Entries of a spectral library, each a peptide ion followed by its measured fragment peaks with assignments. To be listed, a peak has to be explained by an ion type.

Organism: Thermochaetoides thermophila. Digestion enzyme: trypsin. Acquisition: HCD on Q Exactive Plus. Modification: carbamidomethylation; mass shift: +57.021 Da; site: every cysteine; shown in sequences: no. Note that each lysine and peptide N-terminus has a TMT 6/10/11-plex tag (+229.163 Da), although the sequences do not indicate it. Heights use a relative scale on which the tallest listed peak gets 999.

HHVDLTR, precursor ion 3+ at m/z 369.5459
110.071;999 immonium H
112.086;35 immonium R-NH3
158.092;73 y1-NH3
175.118;287 y1
184.117;33 b1++
201.123;58 int DL-CO
209.139;61 int HV-CO
215.102;30 int VD
215.138;17 int LT
229.118;42 int DL
230.170;549 intact tag
237.134;36 int HV
252.647;99 b2++
259.139;135 y2-NH3
276.166;52 y2
339.233;261 a1
352.161;15 int HVD
359.695;90 b4++
367.228;779 b1
371.239;19 y3-H2O
372.223;40 y3-NH3
389.250;303 y3
476.291;84 a2
486.270;15 y4-H2O
487.251;28 y4-NH3
504.278;493 y4
603.344;187 y5
740.404;32 y6
Match probability: 0.99

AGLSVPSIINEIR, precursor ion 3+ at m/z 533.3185
157.097;79 int PS-CO
158.092;13 y1-NH3
167.081;74 int PS-H2O
175.118;76 y1
185.092;141 int PS
230.170;44 intact tag
244.092;23 int NE
271.175;22 y2-NH3
273.212;13 a1
280.165;69 int PSI-H2O
288.202;127 y2
298.175;64 int PSI
301.206;31 b1
357.175;29 int INE
358.228;65 b2
411.259;13 int PSII
417.245;32 y3
443.317;49 a3
471.273;156 y8++
471.312;213 b3
514.260;30 y4-NH3
530.349;97 a4
531.287;251 y4
540.333;415 b4-H2O
558.343;999 b4
627.345;12 y5-NH3
629.417;236 a5
639.401;132 b5-H2O
644.371;454 y5
654.346;20 int PSIINE
657.412;480 b5
757.455;274 y6
823.486;80 b7-H2O
826.478;28 y7-H2O
841.497;70 b7
844.487;540 y7
923.529;91 y8-H2O
941.539;578 y8
954.578;20 b8
Match probability: 0.99

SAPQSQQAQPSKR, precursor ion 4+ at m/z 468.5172
101.071;82 immonium Q
175.118;199 y1
226.118;77 int PQ
230.169;169 intact tag
317.201;67 b1
358.734;85 y4++
360.243;98 a2
388.238;999 b2
458.282;401 y6++
513.304;63 y7-H2O++
513.800;79 y7-NH3++
522.310;392 y7++
577.827;187 y8-NH3++
586.338;210 y8++
613.351;131 b4
620.847;44 y9-H2O++
621.346;104 y9-NH3++
629.855;544 y9++
699.433;114 y4-NH3
700.381;44 b5
716.454;61 y4
Match probability: 0.99